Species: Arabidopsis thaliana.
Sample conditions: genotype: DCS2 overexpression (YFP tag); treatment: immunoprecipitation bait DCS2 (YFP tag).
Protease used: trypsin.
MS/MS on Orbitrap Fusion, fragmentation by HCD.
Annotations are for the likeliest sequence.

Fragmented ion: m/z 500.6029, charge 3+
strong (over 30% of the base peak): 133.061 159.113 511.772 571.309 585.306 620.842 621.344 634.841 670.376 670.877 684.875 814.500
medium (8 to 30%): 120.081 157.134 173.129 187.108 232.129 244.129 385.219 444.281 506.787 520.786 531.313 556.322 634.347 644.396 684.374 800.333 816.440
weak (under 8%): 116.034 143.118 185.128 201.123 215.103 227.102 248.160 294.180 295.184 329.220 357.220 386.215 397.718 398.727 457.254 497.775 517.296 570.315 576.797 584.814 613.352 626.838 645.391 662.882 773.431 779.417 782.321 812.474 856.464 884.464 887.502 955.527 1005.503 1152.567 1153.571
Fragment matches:
y1 +N 133.06
y2 +V 232.13
b3 +IDR 385.22
b7²⁺ 398.73
b9²⁺ +PE 511.77
b10²⁺ +F 585.31
b11²⁺ +V 634.84
b12²⁺ +V 684.37
y1-NH3 116.03
y2-NH3 215.10
b7-NH3 779.42
b9-NH3 1005.50
b10-NH3²⁺ 576.80
a2 201.12
a3 357.22
Imm-F 120.08
b12²⁺ iso1 684.88
Top hit: IDRPSARPEFVVN
Match confidence: near certain, 99%
Not ruled out: -
Chemical formula: C66H106N20O20
Precursor mass error: -1.6 ppm
Bonds covered: 6 of 12
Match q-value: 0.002
Measured neutral mass: 1498.787 Da
Order not fixed by the main ion series: I1-R3, P4-R7, P8-E9